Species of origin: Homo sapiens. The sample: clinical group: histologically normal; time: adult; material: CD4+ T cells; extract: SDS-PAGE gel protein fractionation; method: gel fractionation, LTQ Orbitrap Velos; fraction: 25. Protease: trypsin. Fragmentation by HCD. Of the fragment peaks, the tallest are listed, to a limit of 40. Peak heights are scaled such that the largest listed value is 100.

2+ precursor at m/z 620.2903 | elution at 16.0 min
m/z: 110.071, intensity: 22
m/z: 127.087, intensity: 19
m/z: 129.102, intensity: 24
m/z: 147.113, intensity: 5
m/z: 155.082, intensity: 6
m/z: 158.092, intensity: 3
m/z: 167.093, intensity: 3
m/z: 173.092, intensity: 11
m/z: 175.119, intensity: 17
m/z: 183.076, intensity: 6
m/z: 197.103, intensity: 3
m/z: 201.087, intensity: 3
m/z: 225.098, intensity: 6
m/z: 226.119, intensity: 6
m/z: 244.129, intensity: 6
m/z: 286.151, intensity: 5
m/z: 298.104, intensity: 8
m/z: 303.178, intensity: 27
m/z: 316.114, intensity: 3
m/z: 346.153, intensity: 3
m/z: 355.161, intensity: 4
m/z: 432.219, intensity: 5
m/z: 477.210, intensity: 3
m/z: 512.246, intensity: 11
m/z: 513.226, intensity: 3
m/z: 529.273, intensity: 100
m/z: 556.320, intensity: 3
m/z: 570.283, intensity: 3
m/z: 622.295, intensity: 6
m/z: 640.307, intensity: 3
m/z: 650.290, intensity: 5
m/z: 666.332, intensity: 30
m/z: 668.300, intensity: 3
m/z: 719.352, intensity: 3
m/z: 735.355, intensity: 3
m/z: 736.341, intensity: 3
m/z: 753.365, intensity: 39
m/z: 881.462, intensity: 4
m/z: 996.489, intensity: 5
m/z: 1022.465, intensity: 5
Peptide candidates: {"[+43.0058]-EADKSHPEQR": 0.95}
Modified residues: carbamylation on the N-terminus | Molecular formula: C49H78N18O20 | Calculated monoisotopic mass: 1238.5640 Da | Precursor mass error: +1.7 ppm | Cleavages seen: 8 of 9 | Source protein: Na(+)/H(+) exchange regulatory cofactor NHE-RF1 (NHERF1, O14745) | Position in protein: 139-148 | Observed mass: 1238.566 Da | Residues whose order the peaks leave open: E1-A2
Identified fragments:
y1 175.119
y2 303.178
y3 432.219
y4 529.273
y5 666.332
y6 753.365
y7 881.462
y8 996.489
y1-NH3 158.092
y2-NH3 286.151
y4-NH3 512.246
y6-H2O 735.355
y6-NH3 736.341
int. SH-CO 197.103
int. SH 225.098
int. DK 244.129
int. PEQ 355.161
imm(H) 110.071